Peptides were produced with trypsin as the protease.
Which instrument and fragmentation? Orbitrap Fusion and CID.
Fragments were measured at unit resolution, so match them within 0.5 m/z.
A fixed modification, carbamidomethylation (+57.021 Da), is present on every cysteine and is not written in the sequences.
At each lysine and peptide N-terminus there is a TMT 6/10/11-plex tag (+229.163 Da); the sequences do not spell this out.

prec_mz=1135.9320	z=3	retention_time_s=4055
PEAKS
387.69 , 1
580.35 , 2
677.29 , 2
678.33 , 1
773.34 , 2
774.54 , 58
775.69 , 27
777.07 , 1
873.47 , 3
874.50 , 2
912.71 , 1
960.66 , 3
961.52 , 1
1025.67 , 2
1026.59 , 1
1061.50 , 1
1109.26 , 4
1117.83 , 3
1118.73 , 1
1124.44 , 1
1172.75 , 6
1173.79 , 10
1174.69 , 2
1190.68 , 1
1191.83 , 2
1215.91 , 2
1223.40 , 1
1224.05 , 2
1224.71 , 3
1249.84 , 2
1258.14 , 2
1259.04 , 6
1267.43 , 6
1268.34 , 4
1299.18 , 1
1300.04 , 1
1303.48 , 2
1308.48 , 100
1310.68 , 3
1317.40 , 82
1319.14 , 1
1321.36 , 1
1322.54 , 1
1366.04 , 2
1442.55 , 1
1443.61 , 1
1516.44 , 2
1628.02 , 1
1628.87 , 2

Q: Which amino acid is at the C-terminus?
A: Lysine [K].

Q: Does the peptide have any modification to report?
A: No, there is none to report.

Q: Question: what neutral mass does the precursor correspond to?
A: First m/z − 1.00728, then × 3: 3404.774 Da.

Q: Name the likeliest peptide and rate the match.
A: HGDLLFLFPSSLAGPSSEMETSVPPGFK (99%)

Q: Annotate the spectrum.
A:
ion	m/z
y3	580.35
y5	774.54
y5+i	775.69
y6	873.47
y7	960.66
y7+i	961.52
y20^2	1117.83
b22^2	1267.43

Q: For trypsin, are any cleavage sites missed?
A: None present.

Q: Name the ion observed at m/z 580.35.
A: m/z 580.35 is due to y3, that is, the last 3 residues (GFK), charge 1+.